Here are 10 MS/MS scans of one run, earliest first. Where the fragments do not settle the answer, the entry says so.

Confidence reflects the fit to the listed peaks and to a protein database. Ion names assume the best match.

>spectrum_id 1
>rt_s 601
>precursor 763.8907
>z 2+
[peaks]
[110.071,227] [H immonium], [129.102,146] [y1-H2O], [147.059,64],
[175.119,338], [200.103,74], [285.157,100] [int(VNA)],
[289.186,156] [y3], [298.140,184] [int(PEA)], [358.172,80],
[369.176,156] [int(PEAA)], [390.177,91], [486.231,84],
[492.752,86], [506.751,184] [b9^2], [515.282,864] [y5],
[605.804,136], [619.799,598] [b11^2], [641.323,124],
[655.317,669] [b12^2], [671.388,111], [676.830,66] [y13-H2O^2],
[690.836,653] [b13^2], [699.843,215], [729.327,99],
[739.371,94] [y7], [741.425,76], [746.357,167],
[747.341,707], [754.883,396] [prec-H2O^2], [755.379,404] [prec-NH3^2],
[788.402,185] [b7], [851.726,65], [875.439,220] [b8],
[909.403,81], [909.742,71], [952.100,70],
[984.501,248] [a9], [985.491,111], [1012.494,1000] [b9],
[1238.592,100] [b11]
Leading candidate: RVNAFAESHPEAAK
Certainty: 90%
Lower-ranked matches: none in contention
Mods: none
Formula: C66H103N21O21
Calculated monoisotopic mass: 1525.7637 Da
Bond coverage: 6 of 13
Order taken from the database: R1-E7, P10-E11

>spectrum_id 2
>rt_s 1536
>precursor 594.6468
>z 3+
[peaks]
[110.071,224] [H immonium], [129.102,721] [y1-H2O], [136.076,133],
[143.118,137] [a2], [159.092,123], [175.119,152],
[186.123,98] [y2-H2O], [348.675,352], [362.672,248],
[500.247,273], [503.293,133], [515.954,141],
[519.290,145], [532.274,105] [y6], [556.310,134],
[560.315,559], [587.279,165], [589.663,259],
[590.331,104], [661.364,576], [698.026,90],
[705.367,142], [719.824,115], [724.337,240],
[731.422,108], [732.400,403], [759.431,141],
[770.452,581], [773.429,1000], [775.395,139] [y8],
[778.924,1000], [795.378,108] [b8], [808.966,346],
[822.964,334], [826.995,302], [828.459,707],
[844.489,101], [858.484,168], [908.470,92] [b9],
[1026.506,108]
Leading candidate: GLDMHAGLLVDKAEGAGK
Certainty: 60%
Lower-ranked matches: none in contention
Probable second peptide in the scan: VREDSHITIRIPAGVATGSQLR/4 at m/z 594.84, with 175.119 -> y1, 500.247 -> b4, 503.293 -> y4, 560.315 -> y5, 587.279 -> b5, 661.364 -> y6, 724.337 -> b6, 732.400 -> y7

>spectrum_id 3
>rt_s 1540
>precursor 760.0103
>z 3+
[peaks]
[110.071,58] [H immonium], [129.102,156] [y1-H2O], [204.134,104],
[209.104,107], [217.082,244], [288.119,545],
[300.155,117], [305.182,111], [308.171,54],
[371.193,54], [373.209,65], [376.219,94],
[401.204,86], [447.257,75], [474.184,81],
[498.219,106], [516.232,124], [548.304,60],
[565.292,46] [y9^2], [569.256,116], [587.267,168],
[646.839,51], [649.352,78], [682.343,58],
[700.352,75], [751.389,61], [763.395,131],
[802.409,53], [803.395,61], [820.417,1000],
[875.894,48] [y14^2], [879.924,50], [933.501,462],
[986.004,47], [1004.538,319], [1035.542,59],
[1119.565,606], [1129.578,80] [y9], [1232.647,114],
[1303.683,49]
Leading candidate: QNDAVNSCWMPDSHRLNYK
Certainty: 60%
Lower-ranked matches: none in contention
Probable second peptide in the scan: TDALDALGNTTAATGK/2 at m/z 760.39, with 204.134 -> y2, 217.082 -> b2, 288.119 -> b3, 305.182 -> y3, 376.219 -> y4, 401.204 -> b4, 447.257 -> y5, 516.232 -> b5, 548.304 -> y6, 587.267 -> b6, 649.352 -> y7, 700.352 -> b7, 763.395 -> y8, 820.417 -> y9, 933.501 -> y10, 1004.538 -> y11, 1119.565 -> y12, 1232.647 -> y13, 1303.683 -> y14

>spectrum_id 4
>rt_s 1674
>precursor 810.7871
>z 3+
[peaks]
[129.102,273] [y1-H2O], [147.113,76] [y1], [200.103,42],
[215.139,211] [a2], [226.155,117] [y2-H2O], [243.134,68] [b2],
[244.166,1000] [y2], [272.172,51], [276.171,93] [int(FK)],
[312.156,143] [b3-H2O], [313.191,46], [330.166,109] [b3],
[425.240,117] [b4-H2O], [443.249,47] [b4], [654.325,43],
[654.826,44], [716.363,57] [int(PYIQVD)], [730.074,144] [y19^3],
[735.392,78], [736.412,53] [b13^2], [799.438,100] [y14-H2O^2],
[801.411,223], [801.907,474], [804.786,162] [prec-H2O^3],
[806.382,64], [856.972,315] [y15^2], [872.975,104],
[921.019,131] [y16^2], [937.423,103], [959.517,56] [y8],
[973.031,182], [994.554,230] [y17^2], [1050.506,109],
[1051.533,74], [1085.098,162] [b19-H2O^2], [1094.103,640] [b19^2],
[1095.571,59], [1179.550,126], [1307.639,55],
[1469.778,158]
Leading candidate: EISIFKPSDRIGKPYIQVDPK
Certainty: 90%
Lower-ranked matches: none in contention
Mods: none
Formula: C112H180N28O32
Calculated monoisotopic mass: 2429.3318 Da
Bond coverage: 8 of 20
Order taken from the database: E1-I2, P7-K13, P14-D19
Probable second peptide in the scan: QALKELMQEYNPR/2 at m/z 810.41, with 200.103 -> b2, 272.172 -> y2, 806.382 -> y6, 937.423 -> y7, 1050.506 -> y8, 1179.550 -> y9, 1307.639 -> y10

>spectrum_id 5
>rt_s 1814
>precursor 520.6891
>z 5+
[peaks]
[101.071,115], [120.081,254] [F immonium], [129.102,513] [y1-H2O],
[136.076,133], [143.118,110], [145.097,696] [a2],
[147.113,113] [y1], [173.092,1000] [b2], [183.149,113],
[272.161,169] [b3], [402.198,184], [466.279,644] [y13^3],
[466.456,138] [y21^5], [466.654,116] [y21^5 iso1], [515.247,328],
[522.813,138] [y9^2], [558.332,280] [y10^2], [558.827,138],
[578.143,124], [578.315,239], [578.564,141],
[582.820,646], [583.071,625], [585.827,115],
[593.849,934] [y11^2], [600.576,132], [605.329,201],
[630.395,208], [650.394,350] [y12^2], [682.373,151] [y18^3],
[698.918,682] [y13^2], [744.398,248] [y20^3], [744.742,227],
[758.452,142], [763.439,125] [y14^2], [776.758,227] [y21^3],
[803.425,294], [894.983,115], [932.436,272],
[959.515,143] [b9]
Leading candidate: TAVPSVKEFDEPLAALKANRDLSK
Certainty: 99%
Lower-ranked matches: none in contention
Mods: none
Formula: C115H191N31O37
Calculated monoisotopic mass: 2598.4017 Da
Bond coverage: 12 of 23
Order taken from the database: T1-A2, S5-V6, K7-F9, L16-S23

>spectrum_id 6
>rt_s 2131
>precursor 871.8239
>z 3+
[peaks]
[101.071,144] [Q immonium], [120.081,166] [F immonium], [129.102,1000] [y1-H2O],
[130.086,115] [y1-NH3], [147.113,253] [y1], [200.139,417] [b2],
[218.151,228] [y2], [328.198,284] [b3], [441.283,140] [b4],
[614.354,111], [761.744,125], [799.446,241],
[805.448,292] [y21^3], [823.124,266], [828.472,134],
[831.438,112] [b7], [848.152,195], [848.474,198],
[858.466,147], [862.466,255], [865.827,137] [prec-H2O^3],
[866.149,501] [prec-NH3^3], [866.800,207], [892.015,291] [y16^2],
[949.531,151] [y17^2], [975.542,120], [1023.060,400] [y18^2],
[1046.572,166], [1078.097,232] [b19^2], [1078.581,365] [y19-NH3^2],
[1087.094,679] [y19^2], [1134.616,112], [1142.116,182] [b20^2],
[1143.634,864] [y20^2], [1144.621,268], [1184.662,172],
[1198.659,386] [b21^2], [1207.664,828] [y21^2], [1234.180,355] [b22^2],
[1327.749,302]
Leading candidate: AKQIQFDETARQALLRGVEQIAK
Certainty: 90%
Lower-ranked matches: none in contention
Mods: none
Formula: C114H193N35O35
Calculated monoisotopic mass: 2612.4398 Da
Bond coverage: 10 of 22
Order taken from the database: A1-K2, E8-E19

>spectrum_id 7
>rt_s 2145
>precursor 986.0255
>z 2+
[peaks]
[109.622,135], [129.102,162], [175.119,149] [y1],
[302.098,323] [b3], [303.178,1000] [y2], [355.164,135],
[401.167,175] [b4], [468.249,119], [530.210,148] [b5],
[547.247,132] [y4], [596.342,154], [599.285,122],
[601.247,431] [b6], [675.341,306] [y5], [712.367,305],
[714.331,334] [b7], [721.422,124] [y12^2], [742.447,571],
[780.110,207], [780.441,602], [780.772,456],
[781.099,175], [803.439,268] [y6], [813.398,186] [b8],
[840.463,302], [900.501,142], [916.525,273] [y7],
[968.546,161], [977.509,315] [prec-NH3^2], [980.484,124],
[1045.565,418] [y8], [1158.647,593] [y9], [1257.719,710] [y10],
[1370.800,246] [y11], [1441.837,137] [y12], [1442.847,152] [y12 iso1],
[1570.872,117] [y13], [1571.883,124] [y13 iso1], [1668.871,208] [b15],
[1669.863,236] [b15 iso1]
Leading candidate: GDEVEAIVLEIKKEDQR
Certainty: 99%
Lower-ranked matches: none in contention
Mods: none
Formula: C84H143N23O31
Calculated monoisotopic mass: 1970.0320 Da
Bond coverage: 13 of 16
Order taken from the database: G1-E3, E14-D15

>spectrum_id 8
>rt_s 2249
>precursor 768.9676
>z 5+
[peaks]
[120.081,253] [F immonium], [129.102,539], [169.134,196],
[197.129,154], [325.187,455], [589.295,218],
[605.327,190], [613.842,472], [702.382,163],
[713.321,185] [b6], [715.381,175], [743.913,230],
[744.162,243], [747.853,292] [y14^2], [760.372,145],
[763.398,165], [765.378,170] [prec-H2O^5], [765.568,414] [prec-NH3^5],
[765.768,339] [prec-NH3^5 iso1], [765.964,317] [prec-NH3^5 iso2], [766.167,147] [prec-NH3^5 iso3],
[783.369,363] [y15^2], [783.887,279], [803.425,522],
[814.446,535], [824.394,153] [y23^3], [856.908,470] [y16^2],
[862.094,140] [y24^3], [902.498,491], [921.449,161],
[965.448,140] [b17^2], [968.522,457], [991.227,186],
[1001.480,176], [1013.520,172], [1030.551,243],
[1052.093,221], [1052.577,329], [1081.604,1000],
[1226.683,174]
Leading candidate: QRPDSEKTDAELMDALEAKFAGGFGQQTDKEGNTR
Certainty: 60%
Lower-ranked matches: none in contention
Probable second peptide in the scan: VPASQIFAPGLPVQVTIKDQQA/3 at m/z 769.76, with 197.129 -> b2, 589.295 -> y5, 702.382 -> y6, 803.425 -> y7, 814.446 -> b8, 902.498 -> y8, 968.522 -> b10, 1030.551 -> y9, 1081.604 -> b11, 1226.683 -> y11

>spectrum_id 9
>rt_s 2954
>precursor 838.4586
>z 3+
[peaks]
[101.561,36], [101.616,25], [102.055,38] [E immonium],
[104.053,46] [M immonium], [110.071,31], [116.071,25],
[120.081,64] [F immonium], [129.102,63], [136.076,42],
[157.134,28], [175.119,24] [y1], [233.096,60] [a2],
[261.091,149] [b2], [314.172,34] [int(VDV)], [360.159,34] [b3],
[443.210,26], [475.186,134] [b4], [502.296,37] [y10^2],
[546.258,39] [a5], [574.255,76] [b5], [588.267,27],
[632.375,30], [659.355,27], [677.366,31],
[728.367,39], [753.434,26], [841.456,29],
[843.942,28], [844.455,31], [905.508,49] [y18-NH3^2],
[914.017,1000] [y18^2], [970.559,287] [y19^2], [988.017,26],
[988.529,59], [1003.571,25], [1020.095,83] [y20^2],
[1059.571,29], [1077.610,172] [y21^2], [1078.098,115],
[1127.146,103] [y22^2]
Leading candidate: MEVDVIPTGNLLIDRALGVGGFAR
Certainty: 90%
Lower-ranked matches: none in contention
Mods: none
Formula: C111H185N31O33S
Calculated monoisotopic mass: 2512.3472 Da
Bond coverage: 7 of 23
Order taken from the database: M1-E2, P7-D14, R15-A23

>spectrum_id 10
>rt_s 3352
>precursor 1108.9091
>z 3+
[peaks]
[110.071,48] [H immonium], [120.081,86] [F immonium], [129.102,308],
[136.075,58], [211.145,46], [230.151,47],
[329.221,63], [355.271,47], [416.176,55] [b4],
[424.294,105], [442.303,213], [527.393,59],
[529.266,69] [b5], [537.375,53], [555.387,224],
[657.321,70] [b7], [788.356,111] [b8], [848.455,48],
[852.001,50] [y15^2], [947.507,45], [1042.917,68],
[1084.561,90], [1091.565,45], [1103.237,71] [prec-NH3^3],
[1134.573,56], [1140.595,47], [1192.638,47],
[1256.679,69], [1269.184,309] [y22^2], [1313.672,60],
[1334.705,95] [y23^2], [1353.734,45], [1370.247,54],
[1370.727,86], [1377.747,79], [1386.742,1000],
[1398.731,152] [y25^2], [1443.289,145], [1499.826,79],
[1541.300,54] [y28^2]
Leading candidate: DKGDLGAMPFEQFADLVAREIAERHISPVI
Certainty: 60%
Lower-ranked matches: none in contention

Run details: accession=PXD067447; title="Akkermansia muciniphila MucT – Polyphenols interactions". The sample is from Akkermansia muciniphila ATCC BAA-835. Sample conditions: strain: MucT (ATCC BAA-835); material: cells; medium: basal medium; treatment: vehicle control; time: 12 h. The digesting enzyme was trypsin. Instrument = Orbitrap Exploris 480; fragmentation = HCD.